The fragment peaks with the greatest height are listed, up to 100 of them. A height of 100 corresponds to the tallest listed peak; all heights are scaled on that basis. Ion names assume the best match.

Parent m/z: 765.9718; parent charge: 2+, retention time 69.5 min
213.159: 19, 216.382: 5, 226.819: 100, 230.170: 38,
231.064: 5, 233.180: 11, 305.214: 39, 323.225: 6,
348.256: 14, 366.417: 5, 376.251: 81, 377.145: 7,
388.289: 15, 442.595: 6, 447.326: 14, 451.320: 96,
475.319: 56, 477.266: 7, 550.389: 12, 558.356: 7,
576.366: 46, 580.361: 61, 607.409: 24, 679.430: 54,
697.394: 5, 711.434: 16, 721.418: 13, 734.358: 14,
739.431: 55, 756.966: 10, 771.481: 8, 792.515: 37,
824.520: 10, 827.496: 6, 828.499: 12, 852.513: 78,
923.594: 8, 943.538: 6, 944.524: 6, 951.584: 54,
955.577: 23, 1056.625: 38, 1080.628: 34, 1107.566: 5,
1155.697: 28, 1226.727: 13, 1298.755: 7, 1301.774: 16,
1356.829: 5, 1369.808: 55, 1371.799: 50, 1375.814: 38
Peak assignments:
* 213.159 = internal LV
* 305.214 = tag ion
* 348.256 = a_1
* 376.251 = b_1
* 447.326 = a_2
* 451.320 = y_1
* 475.319 = b_2
* 558.356 = b_3-H2O
* 576.366 = b_3
* 580.361 = y_2
* 679.430 = y_3
* 711.434 = a_4
* 721.418 = b_4-H2O
* 739.431 = b_4
* 756.966 = p-H2O++
* 792.515 = y_4
* 824.520 = a_5
* 852.513 = b_5
* 923.594 = a_6
* 951.584 = b_6
* 955.577 = y_5
* 1056.625 = y_6
* 1080.628 = b_7
* 1155.697 = y_7
Ranking: {"[TMTpro]-AVTYLVEK[TMTpro]": "secure, 99%"}
PTMs: a TMTpro tag on the N-terminus and a TMTpro tag on K8; Formula: C59[13C]14H121N11[15N]4O19; Intensity explained: 65%; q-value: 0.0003; Source protein: Glutamine-dependent NAD(+) synthetase (nadE, Q6MGT5); Organism: Bdellovibrio bacteriovorus; Residues the ladder does not order: none

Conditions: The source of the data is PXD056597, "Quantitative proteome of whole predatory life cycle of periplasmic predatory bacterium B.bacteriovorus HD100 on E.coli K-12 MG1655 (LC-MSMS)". The specimen is from Bdellovibrio bacteriovorus HD100. Recorded for this sample: strain: HD100 and K-12 MG1655; material: cell pellet; genotype: wild type; medium: Ca/HEPES buffer. enzyme=trypsin. The spectra were recorded on Orbitrap Fusion Lumos.